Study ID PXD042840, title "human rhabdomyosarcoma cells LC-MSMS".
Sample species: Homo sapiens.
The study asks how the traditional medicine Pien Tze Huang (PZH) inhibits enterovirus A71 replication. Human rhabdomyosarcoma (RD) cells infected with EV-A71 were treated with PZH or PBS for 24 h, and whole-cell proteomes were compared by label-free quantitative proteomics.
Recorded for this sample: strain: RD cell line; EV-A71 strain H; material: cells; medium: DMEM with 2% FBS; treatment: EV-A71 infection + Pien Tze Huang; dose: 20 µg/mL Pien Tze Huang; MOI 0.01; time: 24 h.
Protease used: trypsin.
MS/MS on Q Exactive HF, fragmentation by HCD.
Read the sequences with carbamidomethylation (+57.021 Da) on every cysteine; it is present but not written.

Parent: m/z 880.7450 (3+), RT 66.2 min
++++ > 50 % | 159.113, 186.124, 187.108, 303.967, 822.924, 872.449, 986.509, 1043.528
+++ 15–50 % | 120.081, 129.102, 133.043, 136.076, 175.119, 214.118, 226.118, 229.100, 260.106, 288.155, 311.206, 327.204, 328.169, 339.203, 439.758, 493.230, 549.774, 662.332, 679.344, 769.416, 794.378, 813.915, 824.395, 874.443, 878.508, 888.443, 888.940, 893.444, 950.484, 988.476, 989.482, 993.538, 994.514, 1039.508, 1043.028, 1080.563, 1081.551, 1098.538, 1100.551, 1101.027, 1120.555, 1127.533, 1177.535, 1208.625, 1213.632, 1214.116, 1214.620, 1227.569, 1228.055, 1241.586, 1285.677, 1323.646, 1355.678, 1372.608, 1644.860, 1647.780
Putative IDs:
- SVTDCTSNFCLFQSN[+0.9840]SKDLLFR [high]
Modifications: deamidation on N15
Calculated mass: 2639.1996 Da
Precursor error: +5.1 ppm
Protein match: Serotransferrin (TF, Q29443)
Position in protein: 637-658
Protein's organism: Bos taurus
Precursor neutral mass: 2639.213 Da
Order not shown by the fragments: S1-V2, D4-C5, T6-N8, F9-F12, S16-F21
Matched peaks: 159.113 a2 | 187.108 b2 | 878.508 y7 | 1080.563 y9 | 175.119 y1 | 1039.508 y17^2 | 993.538 y8 | 1208.625 y10 | 888.940 y14^2 iso1 | 120.081 Imm-F | 439.758 y7^2 | 888.443 y14^2 | 288.155 b3 | 1227.569 y20^2 | 133.043 Imm-C(cam)